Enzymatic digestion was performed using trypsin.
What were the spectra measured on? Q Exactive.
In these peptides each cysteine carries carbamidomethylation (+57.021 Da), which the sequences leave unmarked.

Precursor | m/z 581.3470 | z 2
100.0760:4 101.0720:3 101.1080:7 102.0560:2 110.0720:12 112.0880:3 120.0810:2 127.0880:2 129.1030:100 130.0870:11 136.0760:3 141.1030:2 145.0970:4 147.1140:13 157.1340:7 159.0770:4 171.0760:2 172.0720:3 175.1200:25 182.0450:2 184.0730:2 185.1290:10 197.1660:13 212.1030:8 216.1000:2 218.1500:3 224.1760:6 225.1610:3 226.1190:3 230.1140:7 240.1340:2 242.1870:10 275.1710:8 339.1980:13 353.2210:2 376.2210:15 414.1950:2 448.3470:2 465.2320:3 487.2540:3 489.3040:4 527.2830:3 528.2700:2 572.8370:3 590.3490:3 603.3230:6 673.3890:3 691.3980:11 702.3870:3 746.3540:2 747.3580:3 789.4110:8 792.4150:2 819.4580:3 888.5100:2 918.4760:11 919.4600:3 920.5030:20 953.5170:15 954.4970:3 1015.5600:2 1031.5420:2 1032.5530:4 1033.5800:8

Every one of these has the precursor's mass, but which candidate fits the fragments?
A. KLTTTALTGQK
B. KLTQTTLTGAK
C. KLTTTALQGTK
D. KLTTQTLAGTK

B
The b and y ion matches total 7 for A, 12 for B, 6 for C and 10 for D.

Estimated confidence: almost certain
Marked peaks:
| m/z | ion |
|---|---|
| 147.1140 | y1 |
| 218.1500 | y2 |
| 275.1710 | y3 |
| 376.2210 | y4 |
| 489.3040 | y5 |
| 590.3490 | y6 |
| 691.3980 | y7 |
| 819.4580 | y8 |
| 920.5030 | y9 |
| 1033.5800 | y10 |
| 242.1870 | b2 |
| 673.3890 | b6 |
| 129.1030 | y1-H2O |
| 130.0870 | y1-NH3 |
| 224.1760 | b2-H2O |
| 225.1610 | b2-NH3 |
| 101.1080 | a1 |
| 572.8370 | p-NH3^2 |
| 212.1030 | int(TGA-H2O) |
| 230.1140 | int(TGA) |
| 101.0720 | imm(Q) |